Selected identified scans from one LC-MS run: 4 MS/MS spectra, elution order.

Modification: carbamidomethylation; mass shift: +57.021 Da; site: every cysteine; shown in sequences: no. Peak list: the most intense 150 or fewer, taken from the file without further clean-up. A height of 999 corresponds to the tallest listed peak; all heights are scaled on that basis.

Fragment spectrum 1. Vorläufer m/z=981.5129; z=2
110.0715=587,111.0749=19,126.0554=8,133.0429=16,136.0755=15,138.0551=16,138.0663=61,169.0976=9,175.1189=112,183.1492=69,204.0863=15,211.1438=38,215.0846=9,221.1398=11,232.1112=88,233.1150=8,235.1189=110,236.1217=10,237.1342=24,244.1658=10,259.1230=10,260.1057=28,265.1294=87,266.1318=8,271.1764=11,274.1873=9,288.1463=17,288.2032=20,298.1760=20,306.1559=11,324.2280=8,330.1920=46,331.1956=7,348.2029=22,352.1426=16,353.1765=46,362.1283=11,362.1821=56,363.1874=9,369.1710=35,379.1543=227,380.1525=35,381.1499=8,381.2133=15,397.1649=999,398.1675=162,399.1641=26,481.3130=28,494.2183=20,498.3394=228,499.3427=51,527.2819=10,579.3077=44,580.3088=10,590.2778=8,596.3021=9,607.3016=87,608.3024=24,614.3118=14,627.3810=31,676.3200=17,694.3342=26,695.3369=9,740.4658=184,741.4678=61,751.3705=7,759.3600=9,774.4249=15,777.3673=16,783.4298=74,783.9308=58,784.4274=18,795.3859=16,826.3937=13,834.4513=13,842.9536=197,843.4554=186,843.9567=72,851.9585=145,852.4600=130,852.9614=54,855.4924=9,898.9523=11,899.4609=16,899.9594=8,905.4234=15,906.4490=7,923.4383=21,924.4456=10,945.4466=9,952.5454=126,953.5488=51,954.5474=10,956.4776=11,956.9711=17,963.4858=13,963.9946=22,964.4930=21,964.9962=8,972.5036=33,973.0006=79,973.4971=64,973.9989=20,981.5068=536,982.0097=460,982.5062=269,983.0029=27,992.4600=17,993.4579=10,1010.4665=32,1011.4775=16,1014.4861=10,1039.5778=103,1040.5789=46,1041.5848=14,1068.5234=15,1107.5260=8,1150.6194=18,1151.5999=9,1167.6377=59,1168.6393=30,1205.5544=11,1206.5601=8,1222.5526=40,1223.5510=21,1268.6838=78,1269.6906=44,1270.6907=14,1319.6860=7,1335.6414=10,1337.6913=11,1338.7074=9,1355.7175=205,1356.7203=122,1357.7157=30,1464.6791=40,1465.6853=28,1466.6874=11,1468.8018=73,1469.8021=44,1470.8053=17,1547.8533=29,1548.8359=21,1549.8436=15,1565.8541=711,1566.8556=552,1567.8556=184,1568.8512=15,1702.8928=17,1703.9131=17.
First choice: CVHPISTQSPDLEPILR 99%
Precursor error: +3.7 ppm
Taxon: Homo sapiens
Ions assigned: 110.0715: imm(H), 111.0749: imm(H) 13C, 133.0429: a1, 175.1189: y1, 183.1492: internal PI-CO, 211.1438: internal PI, 232.1112: a2, 233.1150: a2 13C, 235.1189: internal HP, 236.1217: internal HP 13C, 237.1342: internal VH, 260.1057: b2, 271.1764: y2-NH3, 288.2032: y2, 298.1760: internal PIS, 324.2280: internal PIL, 348.2029: internal HPI, 369.1710: a3, 379.1543: b3-H2O, 397.1649: b3, 398.1675: b3 13C, 481.3130: y4-NH3, 494.2183: b4, 498.3394: y4, 499.3427: y4 13C, 527.2819: internal PISTQ, 579.3077: a5, 580.3088: a5 13C, 607.3016: b5, 608.3024: b5 13C, 614.3118: internal PISTQS, 627.3810: y5, 676.3200: b6-H2O, 694.3342: b6, 695.3369: b6 13C, 740.4658: y6, 741.4678: y6 13C, 774.4249: y14-H2O 2+, 777.3673: b7-H2O, 783.4298: y14 2+, 783.9308: y14 2+ 13C, 784.4274: y14 2+ 13C2, 795.3859: b7, 842.9536: y15-H2O 2+, 843.4554: y15-H2O 2+ 13C, 843.9567: y15-H2O 2+ 13C2, 851.9585: y15 2+, 852.4600: y15 2+ 13C, 852.9614: y15 2+ 13C2, 855.4924: y7, 905.4234: b8-H2O, 923.4383: b8, 924.4456: b8 13C, 952.5454: y8, 953.5488: y8 13C, 954.5474: y8 13C2, 972.5036: p-H2O 2+, 973.0006: p-NH3 2+, 973.4971: p-NH3 2+ 13C, 973.9989: p-NH3 2+ 13C2, 981.5068: p 2+, 982.0097: p 2+ 13C, 982.5062: p 2+ 13C2, 983.0029: p 2+ 13C3, 992.4600: b9-H2O, 993.4579: b9-H2O 13C, 1010.4665: b9, 1011.4775: b9 13C, 1039.5778: y9, 1040.5789: y9 13C, 1041.5848: y9 13C2, 1107.5260: b10, 1150.6194: y10-NH3, 1167.6377: y10, 1168.6393: y10 13C, 1222.5526: b11, 1223.5510: b11 13C, 1268.6838: y11, 1269.6906: y11 13C, 1270.6907: y11 13C2, 1335.6414: b12, 1355.7175: y12, 1356.7203: y12 13C, 1357.7157: y12 13C2, 1464.6791: b13, 1465.6853: b13 13C, 1466.6874: b13 13C2, 1468.8018: y13, 1469.8021: y13 13C, 1470.8053: y13 13C2, 1547.8533: y14-H2O, 1548.8359: y14-NH3, 1549.8436: y14-NH3 13C, 1565.8541: y14, 1566.8556: y14 13C, 1567.8556: y14 13C2, 1568.8512: y14 13C3

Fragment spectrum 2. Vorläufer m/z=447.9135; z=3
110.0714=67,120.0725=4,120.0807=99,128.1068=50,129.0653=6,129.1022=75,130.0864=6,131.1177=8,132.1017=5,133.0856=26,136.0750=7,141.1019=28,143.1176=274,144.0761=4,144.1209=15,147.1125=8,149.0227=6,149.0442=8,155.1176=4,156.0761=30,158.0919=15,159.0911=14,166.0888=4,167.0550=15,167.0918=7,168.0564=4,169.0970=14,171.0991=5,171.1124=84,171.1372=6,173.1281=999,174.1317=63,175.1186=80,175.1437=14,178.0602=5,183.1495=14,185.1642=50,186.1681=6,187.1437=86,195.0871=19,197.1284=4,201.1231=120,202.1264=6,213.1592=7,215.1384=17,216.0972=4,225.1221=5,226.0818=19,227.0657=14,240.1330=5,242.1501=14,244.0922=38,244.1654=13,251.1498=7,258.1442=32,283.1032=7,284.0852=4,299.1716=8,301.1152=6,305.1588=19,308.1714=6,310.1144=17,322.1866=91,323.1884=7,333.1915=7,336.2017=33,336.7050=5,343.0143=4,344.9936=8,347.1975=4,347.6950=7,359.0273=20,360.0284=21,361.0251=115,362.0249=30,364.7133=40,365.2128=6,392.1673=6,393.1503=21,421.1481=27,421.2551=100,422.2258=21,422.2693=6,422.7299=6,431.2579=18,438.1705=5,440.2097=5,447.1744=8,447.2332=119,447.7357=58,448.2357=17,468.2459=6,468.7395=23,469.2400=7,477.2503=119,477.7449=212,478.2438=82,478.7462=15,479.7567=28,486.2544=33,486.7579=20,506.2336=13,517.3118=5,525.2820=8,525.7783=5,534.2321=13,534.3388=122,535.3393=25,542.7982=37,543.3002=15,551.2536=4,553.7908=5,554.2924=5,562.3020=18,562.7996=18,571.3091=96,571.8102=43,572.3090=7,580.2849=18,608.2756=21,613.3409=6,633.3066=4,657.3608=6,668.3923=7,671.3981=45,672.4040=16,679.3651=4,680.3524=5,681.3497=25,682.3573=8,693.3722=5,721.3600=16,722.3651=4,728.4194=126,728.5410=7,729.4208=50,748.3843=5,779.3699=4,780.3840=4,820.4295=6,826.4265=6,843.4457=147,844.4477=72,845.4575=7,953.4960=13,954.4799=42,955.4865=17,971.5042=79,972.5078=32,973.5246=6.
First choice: SLGLQDGHLVFR 99%
Precursor error: -1.1 ppm
Taxon: Homo sapiens
Ions assigned: 110.0714: imm(H), 120.0807: imm(F), 143.1176: internal LG-CO, 144.1209: internal LG-CO 13C, 158.0919: y1-NH3, 167.0918: internal GH-CO, 171.1124: internal LG, 173.1281: a2, 174.1317: a2 13C, 175.1186: y1, 185.1642: internal LV-CO, 186.1681: internal LV-CO 13C, 195.0871: internal GH, 201.1231: b2, 202.1264: b2 13C, 213.1592: internal LV, 216.0972: internal QD-CO, 240.1330: b3-H2O, 242.1501: internal LQ, 244.0922: internal QD, 251.1498: internal HL, 258.1442: b3, 299.1716: internal GLQ, 301.1152: internal QDG, 305.1588: y2-NH3, 308.1714: internal GHL, 310.1144: internal DGH, 322.1866: y2, 323.1884: y2 13C, 336.2017: y5 2+, 336.7050: y5 2+ 13C, 364.7133: y6 2+, 365.2128: y6 2+ 13C, 421.2551: y3, 422.2258: y7 2+, 422.7299: y7 2+ 13C, 438.1705: internal QDGH, 477.2503: y8-H2O 2+, 477.7449: y8-NH3 2+, 478.2438: y8-NH3 2+ 13C, 478.7462: y8-NH3 2+ 13C2, 486.2544: y8 2+, 486.7579: y8 2+ 13C, 517.3118: y4-NH3, 534.3388: y4, 535.3393: y4 13C, 542.7982: y9 2+, 543.3002: y9 2+ 13C, 562.3020: y10-H2O 2+, 562.7996: y10-H2O 2+ 13C, 571.3091: y10 2+, 571.8102: y10 2+ 13C, 572.3090: y10 2+ 13C2, 671.3981: y5, 672.4040: y5 13C, 728.4194: y6, 729.4208: y6 13C, 826.4265: y7-NH3, 843.4457: y7, 844.4477: y7 13C, 845.4575: y7 13C2, 953.4960: y8-H2O, 954.4799: y8-NH3, 955.4865: y8-NH3 13C, 971.5042: y8, 972.5078: y8 13C

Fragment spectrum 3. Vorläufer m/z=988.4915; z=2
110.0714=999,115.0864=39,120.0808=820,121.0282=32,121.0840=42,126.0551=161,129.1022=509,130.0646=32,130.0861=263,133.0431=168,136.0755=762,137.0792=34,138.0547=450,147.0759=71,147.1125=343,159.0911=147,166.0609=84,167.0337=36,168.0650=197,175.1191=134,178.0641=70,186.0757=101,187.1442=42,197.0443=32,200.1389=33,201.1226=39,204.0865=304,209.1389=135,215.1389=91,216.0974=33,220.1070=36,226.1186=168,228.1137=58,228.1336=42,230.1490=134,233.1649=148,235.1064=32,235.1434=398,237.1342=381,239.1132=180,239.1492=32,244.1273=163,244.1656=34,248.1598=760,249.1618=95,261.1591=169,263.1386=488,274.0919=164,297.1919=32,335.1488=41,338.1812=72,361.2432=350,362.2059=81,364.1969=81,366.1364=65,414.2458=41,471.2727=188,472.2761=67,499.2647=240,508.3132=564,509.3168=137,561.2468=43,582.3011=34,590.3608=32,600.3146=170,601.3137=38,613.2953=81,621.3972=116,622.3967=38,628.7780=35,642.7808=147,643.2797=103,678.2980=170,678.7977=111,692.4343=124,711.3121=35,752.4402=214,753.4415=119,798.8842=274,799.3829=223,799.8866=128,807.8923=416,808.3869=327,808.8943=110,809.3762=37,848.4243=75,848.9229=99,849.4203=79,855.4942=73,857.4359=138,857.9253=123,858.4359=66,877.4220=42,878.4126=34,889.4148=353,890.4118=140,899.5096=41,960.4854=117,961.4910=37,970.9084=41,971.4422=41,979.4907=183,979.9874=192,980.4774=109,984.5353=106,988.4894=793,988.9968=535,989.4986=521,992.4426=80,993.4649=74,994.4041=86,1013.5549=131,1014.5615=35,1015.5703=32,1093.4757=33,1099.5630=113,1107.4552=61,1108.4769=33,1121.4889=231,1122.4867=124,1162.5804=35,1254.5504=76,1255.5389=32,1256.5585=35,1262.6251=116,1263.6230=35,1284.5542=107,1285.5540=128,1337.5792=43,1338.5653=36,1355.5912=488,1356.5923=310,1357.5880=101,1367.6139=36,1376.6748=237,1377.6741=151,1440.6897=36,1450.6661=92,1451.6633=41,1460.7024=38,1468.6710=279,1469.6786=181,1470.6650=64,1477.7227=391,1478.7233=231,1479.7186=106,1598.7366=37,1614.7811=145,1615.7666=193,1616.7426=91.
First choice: YVVHTNYDEYAIFLTK 99%
Precursor error: -2.2 ppm
Taxon: Homo sapiens
Ions assigned: 110.0714: imm(H), 120.0808: imm(F), 121.0840: imm(F) 13C, 129.1022: y1-H2O, 130.0861: y1-NH3, 136.0755: imm(Y), 137.0792: imm(Y) 13C, 147.1125: y1, 187.1442: internal LT-CO, 209.1389: internal VH-CO, 215.1389: internal LT, 216.0974: internal TN, 230.1490: y2-H2O, 233.1649: internal IF-CO, 235.1064: internal YA, 235.1434: a2, 237.1342: internal VH, 239.1132: internal HT, 248.1598: y2, 249.1618: y2 13C, 261.1591: internal IF, 263.1386: b2, 338.1812: internal VHT, 361.2432: y3, 362.2059: b3, 471.2727: a4, 472.2761: a4 13C, 499.2647: b4, 508.3132: y4, 509.3168: y4 13C, 561.2468: b9 2+, 582.3011: b5-H2O, 600.3146: b5, 601.3137: b5 13C, 621.3972: y5, 622.3967: y5 13C, 642.7808: b10 2+, 643.2797: b10 2+ 13C, 678.2980: b11 2+, 678.7977: b11 2+ 13C, 692.4343: y6, 798.8842: y13-H2O 2+, 799.3829: y13-H2O 2+ 13C, 799.8866: y13-H2O 2+ 13C2, 807.8923: y13 2+, 808.3869: y13 2+ 13C, 808.8943: y13 2+ 13C2, 848.4243: y14-H2O 2+, 848.9229: y14-NH3 2+, 849.4203: a7, 855.4942: y7, 857.4359: y14 2+, 877.4220: b7, 979.4907: p-H2O 2+, 979.9874: p-H2O 2+ 13C, 984.5353: y8, 988.4894: p 2+, 988.9968: p 2+ 13C, 989.4986: p 2+ 13C2, 992.4426: b8, 1099.5630: y9, 1121.4889: b9, 1122.4867: b9 13C, 1256.5585: a10, 1262.6251: y10, 1263.6230: y10 13C, 1284.5542: b10, 1285.5540: b10 13C, 1337.5792: b11-H2O, 1338.5653: b11-NH3, 1355.5912: b11, 1356.5923: b11 13C, 1357.5880: b11 13C2, 1376.6748: y11, 1377.6741: y11 13C, 1450.6661: b12-H2O, 1451.6633: b12-H2O 13C, 1460.7024: y12-NH3, 1468.6710: b12, 1469.6786: b12 13C, 1477.7227: y12, 1478.7233: y12 13C, 1479.7186: y12 13C2, 1614.7811: y13

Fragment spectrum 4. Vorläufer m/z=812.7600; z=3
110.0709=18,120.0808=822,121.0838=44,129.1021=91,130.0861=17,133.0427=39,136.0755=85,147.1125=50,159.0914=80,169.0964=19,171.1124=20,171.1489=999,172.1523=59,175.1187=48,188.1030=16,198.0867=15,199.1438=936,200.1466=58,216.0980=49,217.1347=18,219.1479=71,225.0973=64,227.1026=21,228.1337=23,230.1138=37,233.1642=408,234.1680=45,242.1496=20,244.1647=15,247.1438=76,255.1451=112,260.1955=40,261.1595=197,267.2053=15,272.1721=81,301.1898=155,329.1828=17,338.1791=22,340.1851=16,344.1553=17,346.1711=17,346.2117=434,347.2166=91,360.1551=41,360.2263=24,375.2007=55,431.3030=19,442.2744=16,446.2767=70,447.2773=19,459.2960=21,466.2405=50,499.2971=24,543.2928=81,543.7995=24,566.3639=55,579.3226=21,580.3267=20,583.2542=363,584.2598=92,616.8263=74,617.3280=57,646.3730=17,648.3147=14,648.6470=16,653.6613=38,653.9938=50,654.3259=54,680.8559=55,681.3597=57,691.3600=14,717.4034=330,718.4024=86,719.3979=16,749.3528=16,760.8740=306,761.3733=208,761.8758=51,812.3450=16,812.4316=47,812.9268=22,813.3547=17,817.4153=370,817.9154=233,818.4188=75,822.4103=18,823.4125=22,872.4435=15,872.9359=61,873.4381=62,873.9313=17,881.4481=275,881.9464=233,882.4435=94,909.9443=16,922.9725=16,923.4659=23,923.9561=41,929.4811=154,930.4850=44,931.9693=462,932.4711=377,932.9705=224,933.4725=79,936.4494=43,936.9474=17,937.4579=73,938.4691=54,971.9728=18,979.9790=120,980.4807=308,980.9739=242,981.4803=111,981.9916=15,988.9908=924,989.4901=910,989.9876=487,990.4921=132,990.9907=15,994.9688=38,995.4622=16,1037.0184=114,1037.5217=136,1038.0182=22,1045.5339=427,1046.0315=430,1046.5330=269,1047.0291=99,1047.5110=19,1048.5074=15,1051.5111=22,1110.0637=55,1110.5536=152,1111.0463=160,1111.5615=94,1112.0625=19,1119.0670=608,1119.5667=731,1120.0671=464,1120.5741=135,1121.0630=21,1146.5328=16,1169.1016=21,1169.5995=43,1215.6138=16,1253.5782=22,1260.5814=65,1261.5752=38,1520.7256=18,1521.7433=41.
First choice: VVFLNTQLCQFRPDAFGGLPR at M+1 90%
Taxon: Homo sapiens
Ions assigned: 120.0808: imm(F), 121.0838: imm(F) 13C, 133.0427: imm(C(cam)), 171.1124: internal GL, 171.1489: a2, 172.1523: a2 13C, 175.1187: y1, 188.1030: internal NT-CO, 198.0867: internal NT-H2O, 199.1438: b2, 200.1466: b2 13C, 216.0980: internal NT, 219.1479: internal VF-CO, 228.1337: internal LN, 230.1138: internal TQ, 233.1642: internal FL-CO, 234.1680: internal FL-CO 13C, 242.1496: internal QL, 247.1438: internal VF, 255.1451: y2-NH3, 261.1595: internal FL, 272.1721: y2, 329.1828: internal LNT, 344.1553: internal NTQ, 346.2117: b3, 347.2166: b3 13C, 360.2263: internal VFL, 375.2007: internal FLN, 431.3030: a4, 442.2744: y4, 459.2960: b4, 499.2971: y5, 543.2928: y10 2+, 543.7995: y10 2+ 13C, 616.8263: y11 2+, 617.3280: y11 2+ 13C, 646.3730: y6, 680.8559: y12 2+, 681.3597: y12 2+ 13C, 717.4034: y7, 718.4024: y7 13C, 760.8740: y13 2+, 761.3733: y13 2+ 13C, 761.8758: y13 2+ 13C2, 817.4153: y14 2+, 817.9154: y14 2+ 13C, 818.4188: y14 2+ 13C2, 872.4435: y15-H2O 2+, 872.9359: y15-NH3 2+, 873.4381: y15-NH3 2+ 13C, 881.4481: y15 2+, 881.9464: y15 2+ 13C, 882.4435: y15 2+ 13C2, 922.9725: y16-H2O 2+, 923.4659: y16-NH3 2+, 929.4811: y9, 930.4850: y9 13C, 931.9693: y16 2+, 932.4711: y16 2+ 13C, 932.9705: y16 2+ 13C2, 933.4725: y16 2+ 13C3, 979.9790: y17-H2O 2+, 980.4807: y17-NH3 2+, 980.9739: y17-NH3 2+ 13C, 981.4803: y17-NH3 2+ 13C2, 988.9908: y17 2+, 989.4901: y17 2+ 13C, 989.9876: y17 2+ 13C2, 990.4921: y17 2+ 13C3, 1037.0184: y18-NH3 2+, 1037.5217: y18-NH3 2+ 13C, 1038.0182: y18-NH3 2+ 13C2, 1045.5339: y18 2+, 1046.0315: y18 2+ 13C, 1046.5330: y18 2+ 13C2, 1047.0291: y18 2+ 13C3, 1110.0637: y19-H2O 2+, 1110.5536: y19-NH3 2+, 1111.0463: y19-NH3 2+ 13C, 1119.0670: y19 2+, 1119.5667: y19 2+ 13C, 1120.0671: y19 2+ 13C2, 1120.5741: y19 2+ 13C3, 1215.6138: y11-NH3, 1520.7256: y13

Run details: The biological material was derived from Homo sapiens. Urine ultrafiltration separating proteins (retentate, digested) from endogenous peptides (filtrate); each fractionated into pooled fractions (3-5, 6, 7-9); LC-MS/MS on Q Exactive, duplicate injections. The sample: material: urine; clinical group: healthy; extract: protein fraction (ultrafiltration retentate, digested); fraction: fraction 6; method: LC-MS/MS, Q Exactive. Precursor fragmentation: HCD.